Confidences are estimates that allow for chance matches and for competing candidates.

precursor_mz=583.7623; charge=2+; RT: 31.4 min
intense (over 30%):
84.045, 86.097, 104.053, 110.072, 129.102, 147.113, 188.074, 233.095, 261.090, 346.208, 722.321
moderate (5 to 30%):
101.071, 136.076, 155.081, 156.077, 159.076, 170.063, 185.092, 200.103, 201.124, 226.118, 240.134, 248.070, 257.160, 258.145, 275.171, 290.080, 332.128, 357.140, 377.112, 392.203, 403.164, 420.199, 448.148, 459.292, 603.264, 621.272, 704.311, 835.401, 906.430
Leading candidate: MEASC(+57.02)ELAQK
Est. probability: 0.99
PTMs: carbamidomethylation on C5
Formula: C46H79N13O18S2
Explained intensity: 65%
Bond coverage: 6 of 9
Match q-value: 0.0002
From protein: Ribonucleoside-diphosphate reductase large chain 1 (RNR1, P21524)
Cleavage: one end was not made by the enzyme
Peaks accounted for: 147.113 is y1, 275.171 is y2, 346.208 is y3, 459.292 is y4, 835.401 is y7, 906.430 is y8, 261.090 is b2, 332.128 is b3, 129.102 is y1-H2O, 257.160 is y2-H2O, 258.145 is y2-NH3, 233.095 is a2, 159.076 is int(AS), 200.103 is int(AQ), 248.070 is int(SC(+57.02)), 290.080 is int(C(+57.02)E), 377.112 is int(SC(+57.02)E), 403.164 is int(C(+57.02)EL), 448.148 is int(EASC(+57.02)), 84.045 is imm. E-H2O, 86.097 is imm. L/I, 101.071 is imm. Q, 104.053 is imm. M

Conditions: Sampled organism(s): Saccharomyces cerevisiae. Conditions of this sample: medium: YPD. The proteins were cleaved with trypsin. Measurements were performed with Q Exactive HF as the instrument.